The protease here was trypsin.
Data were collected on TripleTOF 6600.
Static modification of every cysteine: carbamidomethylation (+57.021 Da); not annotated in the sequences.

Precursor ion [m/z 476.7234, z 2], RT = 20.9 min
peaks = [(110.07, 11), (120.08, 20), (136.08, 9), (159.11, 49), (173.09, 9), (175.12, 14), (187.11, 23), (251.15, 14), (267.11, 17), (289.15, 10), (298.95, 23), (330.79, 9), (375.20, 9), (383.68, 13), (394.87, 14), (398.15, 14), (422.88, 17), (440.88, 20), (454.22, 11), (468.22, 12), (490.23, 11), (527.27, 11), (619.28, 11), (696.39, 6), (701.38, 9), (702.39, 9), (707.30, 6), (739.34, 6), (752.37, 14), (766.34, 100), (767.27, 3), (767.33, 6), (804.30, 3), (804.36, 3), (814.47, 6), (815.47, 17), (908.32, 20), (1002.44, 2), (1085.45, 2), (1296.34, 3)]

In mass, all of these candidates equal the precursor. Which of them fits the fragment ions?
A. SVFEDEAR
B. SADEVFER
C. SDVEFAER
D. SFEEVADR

A fits best.

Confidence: high, 99%
Assigned peaks: imm. F = 120.08 | a2 = 159.11 | y1 = 175.12 | b2 = 187.11 | y3 = 375.20 | y6++ = 383.68 | precursor-NH3++ = 468.22 | y4 = 490.23 | y5 = 619.28 | b6 = 707.30 | y6 = 766.34